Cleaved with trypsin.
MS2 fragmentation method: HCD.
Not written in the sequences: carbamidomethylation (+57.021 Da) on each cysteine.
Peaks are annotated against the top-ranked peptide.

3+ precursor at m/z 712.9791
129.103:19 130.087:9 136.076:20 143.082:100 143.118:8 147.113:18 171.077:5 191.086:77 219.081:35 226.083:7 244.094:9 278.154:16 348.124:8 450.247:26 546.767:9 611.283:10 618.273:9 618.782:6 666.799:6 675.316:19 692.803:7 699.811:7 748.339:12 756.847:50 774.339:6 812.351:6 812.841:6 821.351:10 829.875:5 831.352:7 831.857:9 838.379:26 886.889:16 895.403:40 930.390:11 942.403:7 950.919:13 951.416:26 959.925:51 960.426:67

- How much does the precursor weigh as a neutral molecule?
  First m/z − 1.00728, then × 3: 2135.915 Da.

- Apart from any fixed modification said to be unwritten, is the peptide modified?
  No, nothing to report.

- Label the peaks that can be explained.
  129.103 is y1-H2O; 130.087 is y1-NH3; 136.076 is imm Y; 147.113 is y1; 191.086 is a2; 219.081 is b2; 226.083 is EN-H2O internal; 244.094 is EN internal; 278.154 is y2; 348.124 is b3; 546.767 is y10(2+); 611.283 is y11(2+); 666.799 is y12-NH3(2+); 675.316 is y12(2+); 748.339 is y13-NH3(2+); 756.847 is y13(2+); 829.875 is y14-NH3(2+); 838.379 is y14(2+); 886.889 is y15-NH3(2+); 895.403 is y15(2+); 930.390 is b16(2+); 950.919 is y16-H2O(2+); 951.416 is y16-NH3(2+); 959.925 is y16(2+); 960.426 is y16(2+)+i

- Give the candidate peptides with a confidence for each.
  SMENYYQESGRAGRDDMK
Match probability: 99%
Close rivals: none found

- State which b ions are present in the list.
  b2, b3 and b16.

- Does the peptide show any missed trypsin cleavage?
  2, located after R11 and R14.